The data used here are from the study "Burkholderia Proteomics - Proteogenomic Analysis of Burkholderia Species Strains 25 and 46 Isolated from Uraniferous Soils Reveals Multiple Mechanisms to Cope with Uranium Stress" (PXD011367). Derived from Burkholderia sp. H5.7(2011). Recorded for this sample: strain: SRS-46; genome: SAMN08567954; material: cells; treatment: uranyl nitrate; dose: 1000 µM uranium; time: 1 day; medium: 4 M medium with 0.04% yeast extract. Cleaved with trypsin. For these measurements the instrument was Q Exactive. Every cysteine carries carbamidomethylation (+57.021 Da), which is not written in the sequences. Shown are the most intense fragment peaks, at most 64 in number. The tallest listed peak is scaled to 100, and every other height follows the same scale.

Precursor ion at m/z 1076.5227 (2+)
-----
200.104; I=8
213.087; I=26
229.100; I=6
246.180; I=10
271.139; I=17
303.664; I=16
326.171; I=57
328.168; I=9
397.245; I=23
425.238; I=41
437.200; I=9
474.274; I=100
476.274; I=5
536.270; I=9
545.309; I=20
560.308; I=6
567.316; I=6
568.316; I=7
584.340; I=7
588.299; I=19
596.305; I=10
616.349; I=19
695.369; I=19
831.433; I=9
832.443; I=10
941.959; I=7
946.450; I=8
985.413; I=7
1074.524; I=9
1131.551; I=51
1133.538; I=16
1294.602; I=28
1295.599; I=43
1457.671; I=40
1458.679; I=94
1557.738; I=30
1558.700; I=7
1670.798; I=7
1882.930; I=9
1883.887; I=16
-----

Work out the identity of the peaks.
246.180: y2 +VK, 474.274: y4 +PM, 545.309: y5 +A, 616.349: y6 +A, 831.433: y8 +SQ, 946.450: y9 +D, 1074.524: y11 +GA, 1131.551: y12 +G, 1294.602: y13 +Y, 1457.671: y14 +Y, 271.139: b3 +AAQ, 596.305: b6 +PDI, 695.369: b7 +V, 200.104: AQ internal, 213.087: PD internal, 229.100: PM internal, 326.171: PDI internal, 328.168: PMV internal, 425.238: PDIV internal, 588.299: PDIVY internal, 832.443: y8 M+1, 1295.599: y13 M+1

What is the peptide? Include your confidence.
AAQPDIVYYGGADSQAAPMVK 99%